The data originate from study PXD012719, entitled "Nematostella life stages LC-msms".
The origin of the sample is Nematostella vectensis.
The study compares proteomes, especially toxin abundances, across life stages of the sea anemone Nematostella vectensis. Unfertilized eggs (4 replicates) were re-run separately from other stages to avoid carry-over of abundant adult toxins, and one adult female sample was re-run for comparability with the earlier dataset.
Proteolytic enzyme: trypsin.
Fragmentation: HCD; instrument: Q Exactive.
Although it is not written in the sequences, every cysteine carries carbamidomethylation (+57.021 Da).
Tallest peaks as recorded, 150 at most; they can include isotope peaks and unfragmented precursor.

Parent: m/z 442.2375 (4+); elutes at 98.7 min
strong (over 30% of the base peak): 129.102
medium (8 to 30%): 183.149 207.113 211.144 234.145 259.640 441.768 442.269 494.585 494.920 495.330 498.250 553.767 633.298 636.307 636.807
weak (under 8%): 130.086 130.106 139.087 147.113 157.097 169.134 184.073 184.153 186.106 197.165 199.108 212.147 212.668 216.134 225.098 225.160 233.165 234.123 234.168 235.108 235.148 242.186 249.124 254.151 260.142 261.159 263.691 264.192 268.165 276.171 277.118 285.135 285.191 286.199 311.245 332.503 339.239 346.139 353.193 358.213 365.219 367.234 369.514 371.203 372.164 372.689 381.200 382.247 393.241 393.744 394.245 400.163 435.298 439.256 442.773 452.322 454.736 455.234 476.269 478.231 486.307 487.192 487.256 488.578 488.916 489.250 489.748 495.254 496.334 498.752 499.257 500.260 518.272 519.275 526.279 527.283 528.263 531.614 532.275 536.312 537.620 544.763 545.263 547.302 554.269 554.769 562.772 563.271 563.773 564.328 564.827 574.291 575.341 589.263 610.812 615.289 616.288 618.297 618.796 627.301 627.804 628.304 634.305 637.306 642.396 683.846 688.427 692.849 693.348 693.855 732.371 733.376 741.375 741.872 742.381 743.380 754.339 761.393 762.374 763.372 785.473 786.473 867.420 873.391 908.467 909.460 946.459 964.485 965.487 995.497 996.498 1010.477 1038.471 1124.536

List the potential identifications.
{"(carb)-LKPLFESFKDFHSK": 0.85}

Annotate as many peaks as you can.
129.102  a1
130.086  y1-NH3
130.106  a1+i
147.113  y1
157.097  b1
183.149  int(PL-CO)
184.153  int(PL-CO)+i
186.106  y3²⁺
207.113  int(SF-CO)
211.144  int(PL)
212.147  int(PL)+i
216.134  y2-H2O
225.098  int(HS)
233.165  int(LF-CO)
234.145  y2
234.168  int(LF-CO)+i
235.108  int(SF)
235.148  y2+i
249.124  int(FE-CO)
259.640  y4²⁺
260.142  y4²⁺+i
261.159  int(LF)
268.165  b2-NH3
276.171  int(FK)
277.118  int(FE)
285.135  int(FH)
285.191  b2
332.503  y8³⁺
339.239  int(KPL)
353.193  y3-H2O
358.213  int(PLF)
365.219  b3-NH3
371.203  y3
372.164  int(FHS)
372.689  y6-NH3²⁺
381.200  y6²⁺
382.247  b3
400.163  int(DFH)
454.736  y7²⁺
455.234  y7²⁺+i
478.231  int(SFKD)
486.307  int(KPLF)
487.192  int(DFHS)
487.256  int(PLFE)
494.585  y12³⁺
494.920  y12³⁺+i
495.254  y12³⁺+2i
495.330  b4
496.334  b4+i
498.250  y8²⁺
498.752  y8²⁺+i
499.257  y8²⁺+2i
500.260  y4-H2O
518.272  y4
519.275  y4+i
553.767  y9-H2O²⁺
554.269  y9-H2O²⁺+i
554.769  y9-H2O²⁺+2i
562.772  y9²⁺
563.271  y9²⁺+i
563.773  y9²⁺+2i
574.291  int(PLFES)
615.289  y5-H2O
616.288  y5-H2O+i
627.301  y10-H2O²⁺
627.804  y10-H2O²⁺+i
628.304  y10-H2O²⁺+2i
633.298  y5
634.305  y5+i
636.307  y10²⁺
636.807  y10²⁺+i
637.306  y10²⁺+2i
642.396  b5
683.846  y11-H2O²⁺
692.849  y11²⁺
693.348  y11²⁺+i
693.855  y11²⁺+2i
732.371  y12-H2O²⁺
741.375  y12²⁺
741.872  y12²⁺+i
761.393  y6
908.467  y7
995.497  y8
996.498  y8+i
1124.536  y9